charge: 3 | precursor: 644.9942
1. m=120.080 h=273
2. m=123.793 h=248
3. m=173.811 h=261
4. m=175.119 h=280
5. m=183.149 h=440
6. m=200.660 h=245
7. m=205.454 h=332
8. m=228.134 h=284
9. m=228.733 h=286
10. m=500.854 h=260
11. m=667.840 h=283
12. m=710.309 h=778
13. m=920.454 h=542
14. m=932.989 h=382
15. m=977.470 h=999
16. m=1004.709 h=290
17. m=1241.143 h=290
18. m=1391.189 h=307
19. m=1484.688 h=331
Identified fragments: 120.080 = F immonium | 175.119 = y1 | 228.134 = b3 | 667.840 = y11++ | 710.309 = y5 | 920.454 = y7 | 977.470 = y8
Peptide candidates:
1) GGIEEIFPLGPLNEYER, 0.90
Modifications: none
Matched intensity: 48%
Bond coverage: 6 of 16
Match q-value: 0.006
From protein: Malate dehydrogenase (AXG93_3384s1160, A0A176WH29)
Organism: Marchantia polymorpha
Precursor neutral mass: 1931.961 Da

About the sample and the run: Organism: Marchantia polymorpha. Proteolysis: trypsin. Fragmentation: HCD; instrument: Orbitrap Exploris 480.